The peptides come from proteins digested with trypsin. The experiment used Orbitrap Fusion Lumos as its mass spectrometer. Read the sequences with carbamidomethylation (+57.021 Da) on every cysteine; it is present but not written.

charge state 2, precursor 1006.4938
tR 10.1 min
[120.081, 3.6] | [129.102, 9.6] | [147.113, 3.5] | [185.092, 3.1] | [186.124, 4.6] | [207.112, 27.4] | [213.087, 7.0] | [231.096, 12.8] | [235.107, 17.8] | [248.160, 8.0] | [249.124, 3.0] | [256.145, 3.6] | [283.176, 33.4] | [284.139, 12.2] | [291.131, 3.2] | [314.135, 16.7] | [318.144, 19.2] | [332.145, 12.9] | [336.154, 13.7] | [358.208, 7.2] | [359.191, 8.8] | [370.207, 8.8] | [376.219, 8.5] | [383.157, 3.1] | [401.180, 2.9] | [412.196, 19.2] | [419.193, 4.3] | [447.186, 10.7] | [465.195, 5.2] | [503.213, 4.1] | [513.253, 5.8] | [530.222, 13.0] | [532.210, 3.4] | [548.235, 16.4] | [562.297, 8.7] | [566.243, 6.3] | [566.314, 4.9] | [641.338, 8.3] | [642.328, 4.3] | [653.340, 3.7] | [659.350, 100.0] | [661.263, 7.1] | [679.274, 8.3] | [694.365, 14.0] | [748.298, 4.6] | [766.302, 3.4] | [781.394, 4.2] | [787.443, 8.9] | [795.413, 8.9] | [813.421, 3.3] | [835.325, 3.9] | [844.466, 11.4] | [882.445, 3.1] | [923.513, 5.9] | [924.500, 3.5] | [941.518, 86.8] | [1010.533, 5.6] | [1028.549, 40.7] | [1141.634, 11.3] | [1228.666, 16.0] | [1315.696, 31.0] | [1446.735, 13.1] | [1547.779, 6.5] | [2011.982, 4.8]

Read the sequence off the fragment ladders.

The 2+ precursor at m/z 1006.4938 corresponds to a neutral mass of 2010.973 Da.

The y series is read from the C-terminus and starts from water plus a proton (19.018):
y1 147.113: +128.095 = K
y2 248.160: +101.047 = T
y3 376.219: +128.059 = Q
y4 562.297: +186.078 = W
y5 659.350: +97.053 = P
y6 787.443: +128.093 = K
y7 844.466: +57.023 = G
y8 941.518: +97.052 = P
y9 1028.549: +87.031 = S
y10 1141.634: +113.085 = L/I
y11 1228.666: +87.032 = S
y12 1315.696: +87.030 = S
y13 1446.735: +131.039 = M
y14 1547.779: +101.044 = T
Between the last y ion and the whole peptide (MH+): 464.20 = a stretch of undetermined residues

b ladder (N-terminus first), start = proton (1.007):
b2 235.107: +234.100 = tentatively A + Y, or F + S, or H + P, order unknown
b3 336.154: +101.047 = T
b4 465.195: +129.041 = E
b5 566.243: +101.048 = T

Partial sequence: [234.100]TETMSSLSPGKPWQTK. Each L may be isoleucine.

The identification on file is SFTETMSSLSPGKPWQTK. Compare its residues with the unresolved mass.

SF accounts for the 234.100 gap (calc. 234.100).
Peptide mass: 2010.972 Da (calculated).

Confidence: confident
Assignments: y1 at 147.113 | y2 at 248.160 | y3 at 376.219 | y4 at 562.297 | y5 at 659.350 | y6 at 787.443 | y7 at 844.466 | y8 at 941.518 | y9 at 1028.549 | y10 at 1141.634 | y11 at 1228.666 | y12 at 1315.696 | y13 at 1446.735 | y14 at 1547.779 | b2 at 235.107 | b3 at 336.154 | b4 at 465.195 | b5 at 566.243 | y1-H2O at 129.102 | y3-H2O at 358.208 | y3-NH3 at 359.191 | y5-H2O at 641.338 | y5-NH3 at 642.328 | y8-H2O at 923.513 | y8-NH3 at 924.500 | y9-H2O at 1010.533 | b3-H2O at 318.144 | b4-H2O at 447.186 | b5-H2O at 548.235 | b6-H2O at 679.274 | b7-H2O at 766.302 | a2 at 207.112 | parent at 2011.982 | internal-SP at 185.092 | internal-GK at 186.124 | internal-TE-H2O at 213.087 | internal-TE at 231.096 | internal-FT at 249.124 | internal-PW-CO at 256.145 | internal-PGK at 283.176 | internal-PW at 284.139 | internal-TET-H2O at 314.135 | internal-TET at 332.145 | internal-SPGK at 370.207 | internal-PWQ at 412.196 | internal-MSSL at 419.193 | internal-PGKPWQ at 694.365 | F immonium at 120.081